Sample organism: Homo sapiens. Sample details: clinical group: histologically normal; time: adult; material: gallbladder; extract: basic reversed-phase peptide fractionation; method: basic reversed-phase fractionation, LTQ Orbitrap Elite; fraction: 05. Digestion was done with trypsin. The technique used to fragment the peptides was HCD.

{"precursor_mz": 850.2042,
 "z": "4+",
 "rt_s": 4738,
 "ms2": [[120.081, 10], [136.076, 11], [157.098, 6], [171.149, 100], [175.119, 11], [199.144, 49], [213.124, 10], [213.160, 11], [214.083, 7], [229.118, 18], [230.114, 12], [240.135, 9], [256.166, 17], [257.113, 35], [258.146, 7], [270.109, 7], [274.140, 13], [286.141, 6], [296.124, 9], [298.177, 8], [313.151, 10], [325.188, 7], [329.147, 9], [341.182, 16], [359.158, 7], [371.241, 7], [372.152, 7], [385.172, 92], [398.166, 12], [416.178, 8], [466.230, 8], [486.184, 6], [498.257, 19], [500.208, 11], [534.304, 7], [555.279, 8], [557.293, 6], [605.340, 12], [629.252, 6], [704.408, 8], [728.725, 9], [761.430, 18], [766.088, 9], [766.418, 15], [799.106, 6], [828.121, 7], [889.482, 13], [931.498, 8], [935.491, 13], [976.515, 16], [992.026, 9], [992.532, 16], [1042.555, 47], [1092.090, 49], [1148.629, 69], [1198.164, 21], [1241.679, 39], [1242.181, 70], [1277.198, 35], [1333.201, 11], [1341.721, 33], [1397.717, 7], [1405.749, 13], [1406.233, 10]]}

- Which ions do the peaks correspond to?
  136.076 (immonium Y); 157.098 (internal VG); 171.149 (a2); 175.119 (y1); 199.144 (b2); 213.160 (internal VL); 230.114 (internal TQ); 240.135 (internal ASV-H2O); 256.166 (b3); 258.146 (internal ASV); 325.188 (b4-H2O); 329.147 (internal QEA); 359.158 (internal TQE); 371.241 (y3); 416.178 (internal GTQE); 534.304 (y4); 557.293 (y10^2); 605.340 (y5); 704.408 (y6); 761.430 (y7); 766.088 (y21^3); 766.418 (y21^3 13C); 799.106 (y22^3); 828.121 (y23^3); 889.482 (y8); 935.491 (y17^2); 976.515 (y9); 992.026 (y18^2); 992.532 (y18^2 13C); 1042.555 (y19^2); 1092.090 (y20^2); 1148.629 (y21^2); 1198.164 (y22^2); 1241.679 (y23^2); 1242.181 (y23^2 13C); 1277.198 (y24^2); 1333.201 (y25-NH3^2); 1341.721 (y25^2); 1397.717 (b15-H2O); 1405.749 (y26^2)

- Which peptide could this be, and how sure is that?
  VVGSSGTQEASVLVTIQQRLSGSHSQGVAYPVR
Estimated probability: 0.99

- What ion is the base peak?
  Identity of m/z 171.149: a2 - the first 2 residues (VV), charge 1+, minus CO.

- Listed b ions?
  b2 and b3.

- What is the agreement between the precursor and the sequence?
  The error is +3.7 ppm relative to the theoretical m/z of 850.2010.